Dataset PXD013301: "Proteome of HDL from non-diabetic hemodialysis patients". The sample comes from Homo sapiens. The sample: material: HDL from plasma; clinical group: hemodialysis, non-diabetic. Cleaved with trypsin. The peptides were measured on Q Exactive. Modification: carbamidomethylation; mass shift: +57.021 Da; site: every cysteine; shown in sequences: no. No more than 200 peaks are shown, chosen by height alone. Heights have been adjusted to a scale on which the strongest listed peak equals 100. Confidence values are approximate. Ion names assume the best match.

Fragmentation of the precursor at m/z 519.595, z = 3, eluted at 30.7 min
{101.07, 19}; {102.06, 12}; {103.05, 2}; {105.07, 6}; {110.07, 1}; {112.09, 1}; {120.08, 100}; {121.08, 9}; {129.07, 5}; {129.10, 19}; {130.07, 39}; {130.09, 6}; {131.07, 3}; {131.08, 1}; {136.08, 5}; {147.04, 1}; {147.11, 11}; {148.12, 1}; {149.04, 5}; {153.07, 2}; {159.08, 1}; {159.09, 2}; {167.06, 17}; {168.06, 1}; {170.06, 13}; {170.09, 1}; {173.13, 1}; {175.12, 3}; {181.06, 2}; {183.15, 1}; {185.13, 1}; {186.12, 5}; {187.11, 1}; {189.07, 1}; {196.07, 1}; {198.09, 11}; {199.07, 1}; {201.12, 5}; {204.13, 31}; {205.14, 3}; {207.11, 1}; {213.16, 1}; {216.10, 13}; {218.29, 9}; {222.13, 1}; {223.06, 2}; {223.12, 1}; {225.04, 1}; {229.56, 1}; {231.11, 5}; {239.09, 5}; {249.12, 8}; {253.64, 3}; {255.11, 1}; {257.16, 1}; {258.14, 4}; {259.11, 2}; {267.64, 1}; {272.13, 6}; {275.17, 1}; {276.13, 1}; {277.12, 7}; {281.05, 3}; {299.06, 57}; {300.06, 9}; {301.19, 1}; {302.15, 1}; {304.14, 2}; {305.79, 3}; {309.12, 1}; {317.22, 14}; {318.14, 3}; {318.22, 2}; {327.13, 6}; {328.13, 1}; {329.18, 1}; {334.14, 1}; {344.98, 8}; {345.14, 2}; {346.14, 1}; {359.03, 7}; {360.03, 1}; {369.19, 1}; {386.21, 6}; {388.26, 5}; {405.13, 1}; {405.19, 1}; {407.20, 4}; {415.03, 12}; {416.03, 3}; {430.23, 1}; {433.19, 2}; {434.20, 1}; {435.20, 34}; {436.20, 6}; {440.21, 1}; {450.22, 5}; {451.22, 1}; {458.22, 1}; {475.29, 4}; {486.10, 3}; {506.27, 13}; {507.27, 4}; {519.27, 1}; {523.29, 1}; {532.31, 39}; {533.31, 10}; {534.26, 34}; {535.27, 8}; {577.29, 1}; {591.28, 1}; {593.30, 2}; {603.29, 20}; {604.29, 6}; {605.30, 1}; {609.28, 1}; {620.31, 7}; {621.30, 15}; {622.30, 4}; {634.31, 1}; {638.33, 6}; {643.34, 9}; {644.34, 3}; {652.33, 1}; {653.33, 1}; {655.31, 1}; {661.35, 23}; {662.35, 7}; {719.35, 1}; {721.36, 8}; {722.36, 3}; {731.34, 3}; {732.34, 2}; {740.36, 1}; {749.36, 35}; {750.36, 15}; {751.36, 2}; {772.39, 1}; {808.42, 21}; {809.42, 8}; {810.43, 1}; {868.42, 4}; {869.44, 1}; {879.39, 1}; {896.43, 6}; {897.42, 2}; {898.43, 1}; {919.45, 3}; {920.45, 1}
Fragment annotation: {"147.11": "y1 +K", "204.13": "y2 +G", "317.22": "y3 +L", "388.26": "y4 +A", "475.29": "y5 +S", "532.31": "y6 +G", "661.35": "y7 +E", "808.42": "y8 +F", "272.13": "b2 +RD", "435.20": "b3 +Y", "534.26": "b4 +V", "267.64": "b4 2+", "621.30": "b5 +S", "749.36": "b6 +Q", "896.43": "b7 +F", "129.10": "y1-H2O", "130.09": "y1-NH3", "186.12": "y2-H2O", "187.11": "y2-NH3", "258.14": "y6-NH3 2+", "643.34": "y7-H2O", "919.45": "y9-NH3", "634.31": "y12-H2O 2+", "255.11": "b2-NH3", "603.29": "b5-H2O", "302.15": "b5-H2O 2+", "731.34": "b6-H2O", "879.39": "b7-NH3", "407.20": "a3", "506.27": "a4", "593.30": "a5", "721.36": "a6", "131.08": "internal SA-CO", "159.08": "internal SA", "185.13": "internal AL", "198.09": "internal SQ-H2O", "216.10": "internal SQ", "249.12": "internal FE-CO", "259.11": "internal FE-H2O", "276.13": "internal QF", "277.12": "internal FE", "329.18": "internal GSAL", "334.14": "internal FEG", "345.14": "internal EGSA", "101.07": "Imm-Q", "102.06": "Imm-E", "112.09": "Imm-R-NH3", "120.08": "Imm-F", "136.08": "Imm-Y", "121.08": "Imm-F 13C", "148.12": "y1 13C", "205.14": "y2 13C", "318.22": "y3 13C", "436.20": "b3 13C", "507.27": "a4 13C", "533.31": "y6 13C", "535.27": "b4 13C", "604.29": "b5-H2O 13C", "605.30": "b5-H2O 13C2", "622.30": "b5 13C", "644.34": "y7-H2O 13C", "662.35": "y7 13C", "722.36": "a6 13C", "732.34": "b6-H2O 13C", "750.36": "b6 13C", "751.36": "b6 13C2", "809.42": "y8 13C", "810.43": "y8 13C2", "920.45": "y9-NH3 13C"}
Likeliest peptide: RDYVSQFEGSALGK - 99%
Modified residues: none
Molecular formula: C68H105N19O23
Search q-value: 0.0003
From protein: Apolipoprotein A-I (APOA1, P02647)
Species: Homo sapiens
Precursor neutral mass: 1555.763 Da
Order taken from the database: R1-D2